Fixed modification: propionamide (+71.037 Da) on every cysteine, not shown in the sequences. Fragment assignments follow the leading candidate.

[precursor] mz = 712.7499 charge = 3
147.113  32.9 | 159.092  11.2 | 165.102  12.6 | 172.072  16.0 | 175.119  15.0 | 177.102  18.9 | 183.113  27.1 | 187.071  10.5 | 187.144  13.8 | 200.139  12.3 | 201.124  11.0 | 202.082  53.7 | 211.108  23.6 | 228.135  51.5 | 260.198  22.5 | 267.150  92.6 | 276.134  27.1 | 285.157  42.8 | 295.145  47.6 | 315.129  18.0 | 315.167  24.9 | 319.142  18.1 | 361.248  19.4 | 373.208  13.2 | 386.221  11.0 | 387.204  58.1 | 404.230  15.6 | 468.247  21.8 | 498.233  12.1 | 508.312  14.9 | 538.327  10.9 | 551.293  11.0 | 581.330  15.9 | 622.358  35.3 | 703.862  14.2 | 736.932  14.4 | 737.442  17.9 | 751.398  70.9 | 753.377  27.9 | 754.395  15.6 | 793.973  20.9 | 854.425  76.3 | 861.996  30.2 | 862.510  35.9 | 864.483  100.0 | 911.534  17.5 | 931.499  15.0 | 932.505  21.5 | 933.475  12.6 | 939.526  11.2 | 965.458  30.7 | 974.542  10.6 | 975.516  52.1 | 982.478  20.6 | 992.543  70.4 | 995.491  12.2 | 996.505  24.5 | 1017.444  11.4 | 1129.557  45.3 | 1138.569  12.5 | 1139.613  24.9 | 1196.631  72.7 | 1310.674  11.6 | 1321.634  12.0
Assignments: 147.11 -> y1 +K; 260.20 -> y2 +L; 736.93 -> y13 2+; 862.00 -> y15 2+ +HI; 911.53 -> y16 2+ +V; 202.08 -> b2 +SN; 315.17 -> b3 +I; 551.29 -> b5 +VH; 751.40 -> b7 +IS; 267.15 -> b5-H2O 2+
Sequence: SNIVHISNLVRPFTLGQLK (probable)
Chemical formula: C97H162N28O26
Intensity explained: 21%
Source protein: Apoptotic chromatin condensation inducer in the nucleus (ACIN1, Q9UKV3)
Protein positions: 1011-1029
Taxon: Homo sapiens
Residues the ladder does not order: S1-N2, N8-Q17

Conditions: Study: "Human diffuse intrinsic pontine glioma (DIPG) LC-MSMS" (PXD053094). The sample was obtained from Homo sapiens. Sample details: material: anti-Flag immunoprecipitate from whole-cell lysate; extract: Flag affinity pull-down, SDS-PAGE gel bands. Protease: trypsin. Which instrument and fragmentation? Q Exactive HF and HCD.